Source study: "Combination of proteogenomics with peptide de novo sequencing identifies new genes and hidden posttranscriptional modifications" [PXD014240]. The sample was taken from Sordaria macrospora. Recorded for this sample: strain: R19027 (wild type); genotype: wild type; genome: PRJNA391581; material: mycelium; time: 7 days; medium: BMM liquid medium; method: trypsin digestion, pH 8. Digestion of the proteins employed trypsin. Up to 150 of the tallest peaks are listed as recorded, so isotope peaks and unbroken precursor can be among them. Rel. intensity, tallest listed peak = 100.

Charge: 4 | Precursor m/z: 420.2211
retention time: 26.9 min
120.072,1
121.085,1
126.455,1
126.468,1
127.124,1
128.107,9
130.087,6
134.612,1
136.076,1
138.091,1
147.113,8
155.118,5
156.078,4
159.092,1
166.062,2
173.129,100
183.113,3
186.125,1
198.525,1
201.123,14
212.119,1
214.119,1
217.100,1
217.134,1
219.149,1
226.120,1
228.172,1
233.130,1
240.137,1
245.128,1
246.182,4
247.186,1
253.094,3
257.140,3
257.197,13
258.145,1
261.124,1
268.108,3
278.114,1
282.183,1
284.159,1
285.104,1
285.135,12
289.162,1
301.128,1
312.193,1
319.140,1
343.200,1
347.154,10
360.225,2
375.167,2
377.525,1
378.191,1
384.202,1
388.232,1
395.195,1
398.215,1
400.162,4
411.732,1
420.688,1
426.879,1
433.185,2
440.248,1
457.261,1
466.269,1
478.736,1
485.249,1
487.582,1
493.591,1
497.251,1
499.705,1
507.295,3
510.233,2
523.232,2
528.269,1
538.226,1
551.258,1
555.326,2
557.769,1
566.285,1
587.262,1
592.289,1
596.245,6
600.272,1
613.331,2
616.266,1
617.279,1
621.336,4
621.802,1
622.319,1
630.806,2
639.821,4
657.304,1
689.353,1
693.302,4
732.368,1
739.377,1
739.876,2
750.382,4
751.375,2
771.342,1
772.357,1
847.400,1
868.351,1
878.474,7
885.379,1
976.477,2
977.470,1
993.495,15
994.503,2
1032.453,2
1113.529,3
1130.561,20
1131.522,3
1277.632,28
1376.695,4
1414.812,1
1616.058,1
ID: TVTVFHDKENFNVK (confidence 99%)
Formula: C76H116N20O23
Precursor mass error: +1.8 ppm
Protein: Uncharacterized protein (SMACR_04973, A0A8S8ZAG3)
Position in protein: 33-46
Organism: Sordaria macrospora
Measured neutral mass: 1676.855 Da
Residues the ladder does not order: T1-V2
Ion assignments:
a2 173.129
y10 1277.632
y9 1130.561
y8 993.495
b2 201.123
internal FH 285.135
y1 147.113
y7 878.474
y1-NH3 130.087
internal FHD 400.162
y6 750.382
y11 1376.695
y2 246.182
y5 621.336
internal HD 253.094
internal FH-CO 257.140
b2-H2O 183.113
y4 507.295
y9-NH3 1113.529
y3 360.225
y8 13C 994.503
y8-NH3 976.477
internal HDKE 510.233
y10-NH3²⁺ 630.806
y3-NH3 343.200
y6-H2O 732.368
internal VFH 384.202
y12²⁺ 739.377
y8²⁺ 497.251
internal NV-CO 186.125
internal TVFH 485.249
y9³⁺ 377.525
y2-H2O 228.172
internal KE-H2O 240.137
internal NV 214.119
b3-H2O 284.159
internal KE 258.145
y2 13C 247.186